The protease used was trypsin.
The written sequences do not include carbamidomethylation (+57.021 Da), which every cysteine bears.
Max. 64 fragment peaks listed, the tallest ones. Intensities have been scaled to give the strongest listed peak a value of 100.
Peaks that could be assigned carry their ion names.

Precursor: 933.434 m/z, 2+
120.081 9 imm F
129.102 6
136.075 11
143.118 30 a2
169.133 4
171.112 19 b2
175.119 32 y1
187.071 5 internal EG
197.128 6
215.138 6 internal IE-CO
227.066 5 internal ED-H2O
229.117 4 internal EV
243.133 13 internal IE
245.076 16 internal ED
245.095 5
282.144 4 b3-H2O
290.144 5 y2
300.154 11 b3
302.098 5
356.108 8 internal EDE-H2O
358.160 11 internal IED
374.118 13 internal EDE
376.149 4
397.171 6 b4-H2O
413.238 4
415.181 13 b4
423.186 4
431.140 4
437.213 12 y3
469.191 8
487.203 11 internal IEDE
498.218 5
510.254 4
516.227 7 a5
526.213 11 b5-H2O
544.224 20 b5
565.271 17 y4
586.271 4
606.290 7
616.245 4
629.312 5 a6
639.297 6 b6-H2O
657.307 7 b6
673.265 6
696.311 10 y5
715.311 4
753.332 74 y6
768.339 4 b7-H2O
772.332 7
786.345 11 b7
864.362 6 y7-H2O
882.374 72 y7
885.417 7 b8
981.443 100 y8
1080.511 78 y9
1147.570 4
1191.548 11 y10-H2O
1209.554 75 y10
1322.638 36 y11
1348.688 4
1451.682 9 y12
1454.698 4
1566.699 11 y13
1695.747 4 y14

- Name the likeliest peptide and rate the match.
    GIEDELEVVEGMQFDR (very high)

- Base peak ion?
  The ion y8 gives the peak at m/z 981.443; it corresponds to the last 8 residues (VEGMQFDR), charge 1+.

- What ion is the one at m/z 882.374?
  That peak, m/z 882.374, is y7: the last 7 residues (EGMQFDR), charge 1+.

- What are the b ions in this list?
  b2, b3, b4, b5, b6, b7 and b8.